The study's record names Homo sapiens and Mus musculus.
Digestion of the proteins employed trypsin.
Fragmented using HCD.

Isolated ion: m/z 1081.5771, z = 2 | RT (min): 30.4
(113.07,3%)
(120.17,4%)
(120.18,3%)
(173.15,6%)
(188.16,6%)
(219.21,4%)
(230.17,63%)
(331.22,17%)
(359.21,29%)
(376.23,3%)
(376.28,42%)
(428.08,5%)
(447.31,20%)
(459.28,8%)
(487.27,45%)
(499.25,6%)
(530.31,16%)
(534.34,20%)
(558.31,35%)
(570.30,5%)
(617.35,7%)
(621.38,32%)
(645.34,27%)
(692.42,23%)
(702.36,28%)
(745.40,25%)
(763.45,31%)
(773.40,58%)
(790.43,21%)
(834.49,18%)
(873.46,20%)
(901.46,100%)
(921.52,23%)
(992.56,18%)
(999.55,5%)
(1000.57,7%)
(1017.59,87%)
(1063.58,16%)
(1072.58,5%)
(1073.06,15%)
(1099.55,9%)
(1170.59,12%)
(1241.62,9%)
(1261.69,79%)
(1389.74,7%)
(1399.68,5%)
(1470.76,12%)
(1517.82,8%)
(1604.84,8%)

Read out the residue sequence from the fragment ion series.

The uncharged mass of the precursor at m/z 1081.5771 (2+) is 2161.140 Da.

y ladder (C-terminus first), start = water + proton (19.018):
y1 376.28: +357.26 = K(+229.16)
y2 447.31: +71.03 = A
y3 534.34: +87.03 = S
y4 621.38: +87.04 = S
y5 692.42: +71.04 = A
y6 763.45: +71.03 = A
y7 834.49: +71.04 = A
y8 921.52: +87.03 = S
y9 992.56: +71.04 = A
y? 1261.69: +269.13 = an unassigned stretch
y? 1389.74: +128.05 = Q
y? 1604.84: +215.10 = a gap, perhaps N + T, or Q + S
Interval from the last y ion to the full peptide (MH+): 557.31 = an unassigned stretch

b series, read from the N-terminus, starting from a proton (1.007):
b1 359.21: +358.20 = E with the terminal +229.16
b2 487.27: +128.06 = Q
b3 558.31: +71.04 = A
b4 645.34: +87.03 = S
b5 702.36: +57.02 = G
b6 773.40: +71.04 = A
b7 901.46: +128.06 = Q
b9 1099.55: +198.09 = a gap, perhaps P + T
b10 1170.59: +71.04 = A
b11 1241.62: +71.03 = A

That gives (tmt)-EQASGAQ<gap 198.09>AASAAASSAK(tmt); these steps do not settle the rest.

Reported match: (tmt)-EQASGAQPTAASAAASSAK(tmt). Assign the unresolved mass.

Gap 198.09 -> PT (198.100)
Total: 2161.138 Da calculated, 2161.140 Da from the precursor.

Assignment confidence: confident
What each peak is: [(901.46, "b7"), (1261.69, "y12"), (230.17, "whole tag"), (773.40, "b6"), (487.27, "b2"), (376.28, "y1"), (558.31, "b3"), (621.38, "y4"), (763.45, "y6"), (359.21, "b1"), (702.36, "b5"), (645.34, "b4"), (745.40, "a6"), (921.52, "y8"), (692.42, "y5"), (873.46, "a7"), (534.34, "y3"), (447.31, "y2"), (834.49, "y7"), (992.56, "y9"), (331.22, "a1"), (530.31, "a3"), (1073.06, "parent-NH3++"), (1170.59, "b10"), (1470.76, "b14"), (1241.62, "b11"), (1099.55, "b9"), (459.28, "a2"), (1604.84, "y16"), (1517.82, "y15"), (617.35, "a4"), (1389.74, "y13"), (499.25, "PTAASA internal"), (1072.58, "parent-H2O++")]